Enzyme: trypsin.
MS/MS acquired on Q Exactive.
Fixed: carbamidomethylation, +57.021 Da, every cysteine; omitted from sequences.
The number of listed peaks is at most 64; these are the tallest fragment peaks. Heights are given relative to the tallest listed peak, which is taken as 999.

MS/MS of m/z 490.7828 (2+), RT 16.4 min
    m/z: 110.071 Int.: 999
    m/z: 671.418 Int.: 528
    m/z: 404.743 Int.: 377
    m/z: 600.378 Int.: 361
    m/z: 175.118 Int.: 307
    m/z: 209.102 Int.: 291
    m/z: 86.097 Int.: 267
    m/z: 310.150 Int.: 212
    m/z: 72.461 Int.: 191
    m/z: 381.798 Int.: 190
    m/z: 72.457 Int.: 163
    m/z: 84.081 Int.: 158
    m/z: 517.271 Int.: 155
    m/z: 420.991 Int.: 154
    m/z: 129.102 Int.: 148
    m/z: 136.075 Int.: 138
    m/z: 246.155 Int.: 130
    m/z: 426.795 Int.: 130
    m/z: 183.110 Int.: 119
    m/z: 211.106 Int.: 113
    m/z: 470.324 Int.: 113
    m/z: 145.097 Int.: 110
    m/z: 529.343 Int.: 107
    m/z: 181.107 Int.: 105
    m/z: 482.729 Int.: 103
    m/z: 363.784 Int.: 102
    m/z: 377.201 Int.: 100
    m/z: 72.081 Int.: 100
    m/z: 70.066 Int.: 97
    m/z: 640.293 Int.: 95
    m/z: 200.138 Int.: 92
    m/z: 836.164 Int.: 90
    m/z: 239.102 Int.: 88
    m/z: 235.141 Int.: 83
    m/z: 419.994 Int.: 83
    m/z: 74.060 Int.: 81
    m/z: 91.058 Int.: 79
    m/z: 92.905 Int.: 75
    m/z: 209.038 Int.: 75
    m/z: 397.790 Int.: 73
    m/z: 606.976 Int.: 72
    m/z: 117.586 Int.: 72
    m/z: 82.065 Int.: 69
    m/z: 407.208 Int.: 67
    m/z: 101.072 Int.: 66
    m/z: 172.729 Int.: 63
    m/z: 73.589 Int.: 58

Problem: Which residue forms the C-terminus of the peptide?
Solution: R (arginine).

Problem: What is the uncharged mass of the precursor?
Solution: The neutral mass is 979.551 Da, from (m/z − 1.00728) × 2.

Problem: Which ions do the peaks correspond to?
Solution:
175.118	y1 +R
246.155	y2 +A
529.343	y5 +LGL
600.378	y6 +A
671.418	y7 +A
404.743	y8²⁺ +H
310.150	b3 +TAH
74.060	a1
145.097	a2
181.107	internal AH-CO
209.102	internal AH
86.097	L/I immonium
110.071	H immonium

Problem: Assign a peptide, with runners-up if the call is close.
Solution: TAHAALGLAR (very strong, 99%)

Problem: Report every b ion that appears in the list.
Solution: b3.

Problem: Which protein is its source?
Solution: Glycerol-3-phosphate dehydrogenase [NAD(P)+] (gpsA, A0A0K2G7I1), residues 291 to 300.

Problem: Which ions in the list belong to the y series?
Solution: y1, y2, y5, y6, y7 and y8.

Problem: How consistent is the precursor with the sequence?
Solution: By calculation the m/z is 490.7854, which means an error of -5.4 ppm.